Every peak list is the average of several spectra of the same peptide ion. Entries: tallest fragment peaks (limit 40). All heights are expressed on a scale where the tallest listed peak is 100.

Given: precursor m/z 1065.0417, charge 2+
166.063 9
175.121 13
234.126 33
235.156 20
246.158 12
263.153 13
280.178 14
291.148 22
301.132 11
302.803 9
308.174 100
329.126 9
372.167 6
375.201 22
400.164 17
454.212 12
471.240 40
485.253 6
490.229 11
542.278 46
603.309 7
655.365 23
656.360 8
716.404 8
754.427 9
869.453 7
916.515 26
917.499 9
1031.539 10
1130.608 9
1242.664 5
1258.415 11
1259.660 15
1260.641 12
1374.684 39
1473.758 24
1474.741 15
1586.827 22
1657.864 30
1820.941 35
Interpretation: (+58.01)-LHYALVDEVDSILIDEAR
Match probability: 0.99
Runners-up: none found
Modified residues: carboxymethylation on the N-terminus
Molecular formula: C94H149N23O33
Theoretical neutral mass: 2128.0688 Da
From protein: Protein translocase subunit SecA (secA, P10408)
Protein positions: 203-220
Organism: Escherichia coli
Annotated peaks: 175.12 (y(1)), 246.16 (y(2)), 291.15 (b(2)-H2O), 301.13 (internal HY), 372.17 (internal HYA), 375.20 (y(3)), 454.21 (b(3)-H2O), 485.25 (internal HYAL), 490.23 (y(4)), 603.31 (y(5)), 716.40 (y(6)), 916.52 (y(8)), 1031.54 (y(9)), 1130.61 (y(10)), 1259.66 (y(11)), 1374.68 (y(12)), 1473.76 (y(13)), 1474.74 (y(13)+i), 1586.83 (y(14)), 1657.86 (y(15)), 1820.94 (y(16))

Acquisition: The sample originates from Escherichia coli. The experiment used HCD for fragmentation.